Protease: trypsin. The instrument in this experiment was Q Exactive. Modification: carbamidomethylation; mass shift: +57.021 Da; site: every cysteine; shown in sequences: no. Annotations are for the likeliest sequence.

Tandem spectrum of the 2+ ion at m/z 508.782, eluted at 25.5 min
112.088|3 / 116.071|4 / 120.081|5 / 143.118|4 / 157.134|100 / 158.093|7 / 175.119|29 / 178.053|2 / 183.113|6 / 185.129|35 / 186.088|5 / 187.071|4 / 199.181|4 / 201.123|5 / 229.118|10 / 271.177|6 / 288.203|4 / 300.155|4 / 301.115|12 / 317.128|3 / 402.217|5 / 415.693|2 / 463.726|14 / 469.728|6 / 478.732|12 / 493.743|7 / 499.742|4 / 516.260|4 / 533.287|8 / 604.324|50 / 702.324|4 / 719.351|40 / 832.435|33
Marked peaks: [(157.13, "a2"), (604.32, "y5"), (719.35, "y6"), (185.13, "b2"), (832.44, "y7"), (175.12, "y1"), (301.12, "internal DAN"), (229.12, "internal LD"), (533.29, "y4"), (158.09, "y1-NH3"), (271.18, "y2-NH3"), (201.12, "internal LD-CO"), (186.09, "internal AN"), (402.22, "y3-NH3"), (288.20, "y2"), (516.26, "y4-NH3"), (300.16, "internal LDA"), (702.32, "y6-NH3"), (187.07, "internal DA"), (317.13, "internal ANM"), (112.09, "imm(R-NH3)")]
Candidate: ALLDANMLR (99%)
Modifications: none | Calculated monoisotopic mass: 1015.5485 Da | Bond coverage: 6 of 8 | Observed mass: 1015.549 Da